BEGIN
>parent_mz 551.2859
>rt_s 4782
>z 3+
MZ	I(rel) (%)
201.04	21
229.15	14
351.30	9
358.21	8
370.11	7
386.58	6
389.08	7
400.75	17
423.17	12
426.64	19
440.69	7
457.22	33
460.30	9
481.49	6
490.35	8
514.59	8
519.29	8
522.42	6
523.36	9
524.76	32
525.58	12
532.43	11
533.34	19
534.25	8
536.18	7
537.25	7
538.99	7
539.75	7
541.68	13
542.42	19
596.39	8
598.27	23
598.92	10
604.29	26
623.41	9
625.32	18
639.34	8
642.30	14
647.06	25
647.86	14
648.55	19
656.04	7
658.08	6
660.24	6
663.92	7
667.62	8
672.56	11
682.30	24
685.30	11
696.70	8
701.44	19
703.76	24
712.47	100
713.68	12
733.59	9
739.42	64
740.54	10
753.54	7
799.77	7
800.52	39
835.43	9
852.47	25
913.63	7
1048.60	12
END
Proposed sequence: DIEVFPVLNAMFEK - 99%
Modified residues: none
Monoisotopic mass: 1650.8327 Da
Matched intensity: 53%
Bond coverage: 10 of 13
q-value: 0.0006
Species: Butyrivibrio fibrisolvens
Order not shown by the fragments: D1-I2, A10-M11, F12-E13
Explained peaks: 423.17 y3 | 625.32 y5 | 739.42 y6 | 852.47 y7 | 426.64 y7^2 | 1048.60 y9 | 524.76 y9^2 | 598.27 y10^2 | 712.47 y12^2 | 229.15 b2 | 358.21 b3 | 457.22 b4 | 604.29 b5 | 701.44 b6 | 800.52 b7 | 400.75 b7^2 | 913.63 b8 | 514.59 b9^2 | 753.54 b13^2 | 537.25 y4-17 | 835.43 y7-17 | 740.54 y6 M+1

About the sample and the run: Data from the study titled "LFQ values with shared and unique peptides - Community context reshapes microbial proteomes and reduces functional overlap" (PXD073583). Synthetic consortia of gut-derived bacteria were grown as single cultures, pairwise cultures and four-member communities in YCFA medium with wheat straw fiber or fructose as the carbon source. Proteomes of cell pellets and supernatants were profiled to test how community partners, versus carbon source, shape each species' protein abundance and functional overlap. Sample conditions: medium: YCFA medium. The peptides come from proteins digested with trypsin. Fragmentation by CID. Fragment masses are of low resolution, good to about 0.5 m/z.